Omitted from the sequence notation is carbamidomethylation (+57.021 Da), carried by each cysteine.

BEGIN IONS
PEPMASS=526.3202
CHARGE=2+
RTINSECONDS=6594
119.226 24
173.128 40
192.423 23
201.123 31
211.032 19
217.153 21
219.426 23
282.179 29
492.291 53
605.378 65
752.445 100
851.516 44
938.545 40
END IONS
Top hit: LSVFLGFIR (99%)
Elemental formula: C52H82N12O11; Calculated monoisotopic mass: 1050.6226 Da; Precursor mass error: +3.1 ppm; Explained intensity: 78%; Cleavages seen: 5 of 8; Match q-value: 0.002; Source protein: Vitellogenin (RvY_01073-1, A0A1D1UL42); Protein positions: 1026-1034; Taxon: Ramazzottius varieornatus; Residues the ladder does not order: G6-R9
Annotation: y4 at 492.291, y5 +L at 605.378, y6 +F at 752.445, y7 +V at 851.516, y8 +S at 938.545, b2 +LS at 201.123, b3-H2O at 282.179, a2 at 173.128

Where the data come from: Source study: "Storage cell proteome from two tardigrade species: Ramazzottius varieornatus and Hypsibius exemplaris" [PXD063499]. Species in the dataset: Ramazzottius varieornatus and Hypsibius exemplaris. Sample conditions: material: storage cells; treatment: starved 48 h. Enzyme: trypsin. Fragmentation by HCD; spectra measured on Orbitrap Exploris 480.